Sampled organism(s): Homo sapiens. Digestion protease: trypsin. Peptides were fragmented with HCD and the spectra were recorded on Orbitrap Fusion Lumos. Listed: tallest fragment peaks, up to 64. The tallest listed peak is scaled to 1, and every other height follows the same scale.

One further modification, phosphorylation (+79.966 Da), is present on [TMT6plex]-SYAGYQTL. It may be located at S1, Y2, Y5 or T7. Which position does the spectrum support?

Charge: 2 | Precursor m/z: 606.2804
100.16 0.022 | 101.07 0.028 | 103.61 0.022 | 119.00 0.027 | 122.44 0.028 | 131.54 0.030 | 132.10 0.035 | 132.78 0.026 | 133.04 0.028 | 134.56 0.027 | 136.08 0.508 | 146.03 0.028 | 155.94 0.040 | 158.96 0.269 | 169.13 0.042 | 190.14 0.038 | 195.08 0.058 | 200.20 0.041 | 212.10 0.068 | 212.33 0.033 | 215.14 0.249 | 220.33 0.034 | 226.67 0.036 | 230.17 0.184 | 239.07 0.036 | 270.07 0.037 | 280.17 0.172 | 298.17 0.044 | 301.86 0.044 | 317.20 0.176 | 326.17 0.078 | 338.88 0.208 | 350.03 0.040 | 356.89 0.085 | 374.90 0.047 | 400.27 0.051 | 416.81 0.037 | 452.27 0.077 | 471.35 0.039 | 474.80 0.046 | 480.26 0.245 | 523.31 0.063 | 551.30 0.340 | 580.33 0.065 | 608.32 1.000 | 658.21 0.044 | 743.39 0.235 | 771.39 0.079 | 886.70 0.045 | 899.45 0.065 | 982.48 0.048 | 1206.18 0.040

So it is T7: [TMT6plex]-SYAGYQT[Phospho]L. When tested against b5 at 771.39 and b6 at 899.45, the placement at T7 holds and the placement at Y5 does not. The signal assigned to b2 at 480.26, b3 at 551.30 and b4 at 608.32 is compatible with T7 and not with Y2. b2 at 480.26, b3 at 551.30 and b4 at 608.32: consistent with T7, not with S1.

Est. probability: 0.99
Assigned peaks:
| m/z | ion |
|---|---|
| 101.07 | immonium Q |
| 132.10 | y1 |
| 136.08 | immonium Y |
| 215.14 | y2-H3PO4 |
| 230.17 | cleaved tag |
| 317.20 | b1 |
| 452.27 | a2 |
| 480.26 | b2 |
| 523.31 | a3 |
| 551.30 | b3 |
| 580.33 | a4 |
| 608.32 | b4 |
| 743.39 | a5 |
| 771.39 | b5 |
| 899.45 | b6 |
| 982.48 | b7-H3PO4 |